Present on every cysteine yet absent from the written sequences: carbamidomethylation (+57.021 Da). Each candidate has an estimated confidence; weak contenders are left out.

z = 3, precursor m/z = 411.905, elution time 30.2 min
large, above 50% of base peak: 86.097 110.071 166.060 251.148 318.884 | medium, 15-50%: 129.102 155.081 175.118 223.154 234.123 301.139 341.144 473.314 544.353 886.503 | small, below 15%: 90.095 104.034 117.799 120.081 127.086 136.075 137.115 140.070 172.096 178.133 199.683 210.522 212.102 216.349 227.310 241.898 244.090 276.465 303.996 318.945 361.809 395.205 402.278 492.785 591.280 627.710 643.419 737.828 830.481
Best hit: IHPGGEVAAVKR
Confidence: almost certain
Modifications: none | Chemical formula: C54H92N18O15 | Protein match: Major facilitator superfamily domain-containing protein 10 (MFSD10, Q14728) | Position in protein: 330-341
Matched peaks: immonium L/I = 86.097, immonium H = 110.071, internal-PG-CO = 127.086, internal-PG = 155.081, y1 = 175.118, internal-PGG = 212.102, a2 = 223.154, internal-GGE = 244.090, b2 = 251.148, internal-PGGE = 341.144, y3 = 402.278, y4 = 473.314, y5 = 544.353, b6 = 591.280, y6 = 643.419, y9 = 886.503

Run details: Sample origin: Homo sapiens. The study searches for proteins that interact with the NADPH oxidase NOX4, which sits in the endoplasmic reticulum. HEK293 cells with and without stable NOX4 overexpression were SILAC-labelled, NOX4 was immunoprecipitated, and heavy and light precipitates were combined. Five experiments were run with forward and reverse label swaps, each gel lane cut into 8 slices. Digitonin lysis or membrane solubilisation, anti-NOX4 co-immunoprecipitation on magnetic protein G beads, light/heavy samples combined, SDS-PAGE cut into 8 slices, in-gel trypsin digest; nanoLC C18, Q Exactive Plus, positive mode DDA Top10 HCD. Sample conditions: strain: HEK293; material: NOX4 co-immunoprecipitate from cell lysate; treatment: bait: anti-NOX4 antibody; mixed: NOX4 overexpressing versus control HEK293 cells; fraction: gel slice 05. The protease here was trypsin. Peptide fragmentation: HCD.